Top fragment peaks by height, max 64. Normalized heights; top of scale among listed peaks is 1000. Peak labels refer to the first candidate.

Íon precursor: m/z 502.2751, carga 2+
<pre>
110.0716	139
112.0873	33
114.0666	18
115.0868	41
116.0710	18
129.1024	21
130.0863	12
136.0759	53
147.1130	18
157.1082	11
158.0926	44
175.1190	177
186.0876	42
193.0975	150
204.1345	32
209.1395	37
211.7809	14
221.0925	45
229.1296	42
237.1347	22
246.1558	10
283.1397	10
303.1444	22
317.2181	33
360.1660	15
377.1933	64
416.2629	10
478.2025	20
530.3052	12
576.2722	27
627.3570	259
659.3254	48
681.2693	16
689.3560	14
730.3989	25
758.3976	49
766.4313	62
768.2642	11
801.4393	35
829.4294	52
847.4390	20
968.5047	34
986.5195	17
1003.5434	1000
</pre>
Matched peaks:
imm(R-17) 112.0873
imm(Y) 136.0759
y1-18 157.1082
y1-17 158.0926
y1 175.1190
a2 193.0975
b2 221.0925
y2-17 229.1296
y2 246.1558
int. PNA 283.1397
b3-17 360.1660
b3 377.1933
y4 416.2629
y5 530.3052
y6 627.3570
b6 659.3254
a7 730.3989
b7 758.3976
y7-17 766.4313
a8 801.4393
b8 829.4294
precursor 1003.5434
Rank 1: GYRPNAVAR, high
Monoisotopic mass: 1002.5359 Da
Precursor error: -0.3 ppm
Bonds covered: 7 of 8
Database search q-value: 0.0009
Source protein: Catabolite control protein A (ccpA, P25144)
Protein positions: 46-54
Protein's organism: Bacillus subtilis
Measured neutral mass: 1002.536 Da
Cleavage: one end was not made by the enzyme
Residues the ladder does not order: G1-Y2

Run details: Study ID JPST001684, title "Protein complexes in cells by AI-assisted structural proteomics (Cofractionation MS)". Sample organism: Bacillus subtilis subsp. subtilis str. 168. The protein sample was treated with trypsin for digestion. Mass spectrometer: Q Exactive.